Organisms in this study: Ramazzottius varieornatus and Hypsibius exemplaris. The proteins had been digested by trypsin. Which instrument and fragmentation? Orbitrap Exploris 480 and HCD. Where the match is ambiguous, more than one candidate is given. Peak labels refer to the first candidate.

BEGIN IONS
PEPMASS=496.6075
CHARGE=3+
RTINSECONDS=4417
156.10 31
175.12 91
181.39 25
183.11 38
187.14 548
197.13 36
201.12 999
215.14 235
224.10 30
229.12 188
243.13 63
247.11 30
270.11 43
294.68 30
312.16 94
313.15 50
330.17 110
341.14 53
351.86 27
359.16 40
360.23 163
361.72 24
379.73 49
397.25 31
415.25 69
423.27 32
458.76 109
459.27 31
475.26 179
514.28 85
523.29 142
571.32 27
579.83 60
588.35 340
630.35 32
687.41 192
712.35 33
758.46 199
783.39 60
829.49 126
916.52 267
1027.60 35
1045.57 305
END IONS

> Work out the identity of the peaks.
175.12 -> y1, 360.23 -> y3, 475.26 -> y4, 588.35 -> y5, 294.68 -> y5^2, 687.41 -> y6, 758.46 -> y7, 379.73 -> y7^2, 829.49 -> y8, 415.25 -> y8^2, 916.52 -> y9, 458.76 -> y9^2, 1045.57 -> y10, 523.29 -> y10^2, 579.83 -> y11^2, 630.35 -> y12^2, 229.12 -> b2, 330.17 -> b3, 571.32 -> y5-NH3, 514.28 -> y10-H2O^2, 312.16 -> b3-H2O, 712.35 -> b7-H2O, 783.39 -> b8-H2O, 201.12 -> a2, 187.14 -> LT-CO internal, 197.13 -> LT-H2O internal, 215.14 -> LT internal, 243.13 -> IE internal, 359.16 -> ESAA internal

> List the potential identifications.
DLTIESAAVLDGKR
Probability: 99%

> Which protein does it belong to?
Peptidase M1 leukotriene A4 hydrolase/aminopeptidase C-terminal domain-containing protein (RvY_12754-1, A0A1D1VT66, Ramazzottius varieornatus), residues 131 to 144.

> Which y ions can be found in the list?
y1, y3, y4, y5, y6, y7, y8, y9, y10, y11 and y12.

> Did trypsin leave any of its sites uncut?
1 altogether: after K13.

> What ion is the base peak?
That's a2 at m/z 201.12, in other words the first 2 residues (DL), charge 1+, minus CO.